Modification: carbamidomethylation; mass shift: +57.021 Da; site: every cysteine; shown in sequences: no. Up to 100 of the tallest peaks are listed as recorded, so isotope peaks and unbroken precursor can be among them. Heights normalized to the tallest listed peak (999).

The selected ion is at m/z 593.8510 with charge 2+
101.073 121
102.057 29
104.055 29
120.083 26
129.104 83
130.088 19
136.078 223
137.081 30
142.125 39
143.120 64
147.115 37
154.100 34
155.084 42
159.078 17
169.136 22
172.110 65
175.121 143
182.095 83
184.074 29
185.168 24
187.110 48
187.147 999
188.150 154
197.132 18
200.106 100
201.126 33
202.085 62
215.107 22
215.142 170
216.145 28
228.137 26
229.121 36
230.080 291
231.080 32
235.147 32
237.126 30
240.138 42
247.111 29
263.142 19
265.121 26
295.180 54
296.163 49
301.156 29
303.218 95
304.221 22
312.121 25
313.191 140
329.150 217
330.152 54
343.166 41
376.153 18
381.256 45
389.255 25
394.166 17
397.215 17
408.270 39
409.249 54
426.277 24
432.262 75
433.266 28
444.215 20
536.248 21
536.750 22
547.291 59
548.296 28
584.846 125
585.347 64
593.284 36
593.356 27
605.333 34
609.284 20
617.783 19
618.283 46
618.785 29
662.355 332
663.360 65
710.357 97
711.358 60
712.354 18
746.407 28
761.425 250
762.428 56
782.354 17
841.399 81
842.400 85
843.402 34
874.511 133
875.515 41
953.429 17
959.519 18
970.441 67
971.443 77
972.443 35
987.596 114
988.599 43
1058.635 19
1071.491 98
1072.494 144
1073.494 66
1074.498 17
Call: QALLVGSEITR
How sure: secure
Runners-up: none in contention
PTMs: none
From protein: histidine kinase (walK, A0A5E9H107)
Explained peaks:
101.073 → a1
102.057 → immonium E
172.110 → a2
175.121 → y1
182.095 → b2-H2O
200.106 → b2
295.180 → b3-H2O
296.163 → b3-NH3
313.191 → b3
389.255 → y3
408.270 → b4-H2O
409.249 → b4-NH3
426.277 → b4
584.846 → prec-H2O++
585.347 → prec-H2O++ 13C
605.333 → y5
662.355 → y6
663.360 → y6 13C
761.425 → y7
762.428 → y7 13C
874.511 → y8
875.515 → y8 13C
987.596 → y9
988.599 → y9 13C
1058.635 → y10
Likely co-fragmented peptide: TLNDVYTEMYDEKR [z=3] - b2 215.142, y2 303.218, y3 432.262, b4 444.215, y4 547.291, y5 710.357, y6 841.399, y7 970.441, y8 1071.491

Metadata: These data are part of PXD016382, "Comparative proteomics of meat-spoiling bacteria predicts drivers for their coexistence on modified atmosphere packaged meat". Recorded for this sample: material: bacterial cells; medium: meat simulation medium; time: exponential growth phase. Cleavage enzyme: trypsin. Run on Q Exactive HF-X, fragmented with HCD.